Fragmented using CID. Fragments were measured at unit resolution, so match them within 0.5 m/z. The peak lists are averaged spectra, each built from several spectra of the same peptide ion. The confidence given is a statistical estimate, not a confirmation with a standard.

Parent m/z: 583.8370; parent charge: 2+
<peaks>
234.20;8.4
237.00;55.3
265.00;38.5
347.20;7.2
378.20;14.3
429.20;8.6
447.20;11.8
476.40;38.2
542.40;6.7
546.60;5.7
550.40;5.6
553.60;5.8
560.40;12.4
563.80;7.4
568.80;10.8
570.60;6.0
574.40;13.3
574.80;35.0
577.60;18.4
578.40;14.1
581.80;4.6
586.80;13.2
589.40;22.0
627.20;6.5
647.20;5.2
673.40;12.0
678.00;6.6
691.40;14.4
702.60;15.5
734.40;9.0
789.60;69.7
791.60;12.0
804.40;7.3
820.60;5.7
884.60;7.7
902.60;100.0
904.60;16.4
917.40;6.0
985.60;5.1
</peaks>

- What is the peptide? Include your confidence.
  1) TYLSLLELSK, 99%

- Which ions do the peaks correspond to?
  - 234.20: y2
- 237.00: a2
- 265.00: b2
- 347.20: y3
- 378.20: b3
- 447.20: b4-H2O
- 476.40: y4
- 550.40: a5
- 560.40: b5-H2O
- 574.80: precursor-H2O++
- 578.40: b5
- 589.40: y5
- 673.40: b6-H2O
- 691.40: b6
- 702.60: y6
- 789.60: y7
- 820.60: b7
- 884.60: y8-H2O
- 902.60: y8

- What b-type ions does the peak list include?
  b2, b3, b5, b6 and b7.